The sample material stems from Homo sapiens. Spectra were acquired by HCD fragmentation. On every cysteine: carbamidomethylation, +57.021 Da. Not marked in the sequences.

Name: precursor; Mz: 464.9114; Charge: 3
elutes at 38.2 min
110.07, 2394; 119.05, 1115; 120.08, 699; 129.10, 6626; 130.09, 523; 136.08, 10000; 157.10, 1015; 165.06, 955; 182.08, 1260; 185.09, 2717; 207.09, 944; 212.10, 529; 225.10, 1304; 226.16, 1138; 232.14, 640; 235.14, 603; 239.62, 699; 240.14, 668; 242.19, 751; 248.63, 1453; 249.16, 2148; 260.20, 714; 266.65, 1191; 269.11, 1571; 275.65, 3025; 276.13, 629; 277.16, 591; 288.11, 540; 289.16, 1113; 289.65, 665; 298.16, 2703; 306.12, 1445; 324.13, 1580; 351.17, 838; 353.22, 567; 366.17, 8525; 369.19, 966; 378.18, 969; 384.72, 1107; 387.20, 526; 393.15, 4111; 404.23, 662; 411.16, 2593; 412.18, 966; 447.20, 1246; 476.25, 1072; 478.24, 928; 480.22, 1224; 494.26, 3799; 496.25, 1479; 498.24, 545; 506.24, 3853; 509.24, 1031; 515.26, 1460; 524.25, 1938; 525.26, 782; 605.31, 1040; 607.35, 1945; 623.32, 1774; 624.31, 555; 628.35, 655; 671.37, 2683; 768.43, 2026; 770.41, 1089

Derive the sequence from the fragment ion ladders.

The precursor has m/z 464.9114 and charge 3+, which gives a neutral mass of 1391.712 Da.

y series read C-terminus first; origin at water plus a proton (19.018):
y1 182.08: +163.06 = Y
y2 269.11: +87.03 = S
y3 366.17: +97.06 = P
y4 494.26: +128.09 = K
y5 607.35: +113.09 = L/I
y6 770.41: +163.06 = Y
Remainder from the last y ion to MH+: 622.31 = a gap (residues unknown)

b ladder (N-terminus first), start = proton (1.007):
b? 324.13: +323.12 = a gap (could be H + W, in either order)
b? 411.16: +87.03 = S
b? 524.25: +113.09 = L/I
b? 623.32: +99.07 = V

Sequence with mass gaps: [323.12 Da]SLVYLKPSY. Any L could be I.

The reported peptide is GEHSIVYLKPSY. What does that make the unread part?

323.12 = GEH (calculated 323.123)
Peptide mass: 1391.709 Da (calculated).

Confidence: 0.99
Annotated peaks:
immonium Y 136.08
y3 366.17
b4-H2O 393.15
b5-H2O 506.24
y4 494.26
internal-PS 185.09
b4 411.16
immonium H 110.07
internal-YL-CO 249.16
y5 607.35
b5 524.25
b6 623.32
b3 324.13
y2 269.11
a5 496.25
b3-H2O 306.12
internal-HS 225.10
y1 182.08
internal-KP 226.16
y6 770.41
y4-H2O 476.25
b6-H2O 605.31
internal-PS-CO 157.10
internal-HS-H2O 207.09
internal-LK 242.19
internal-YL 277.16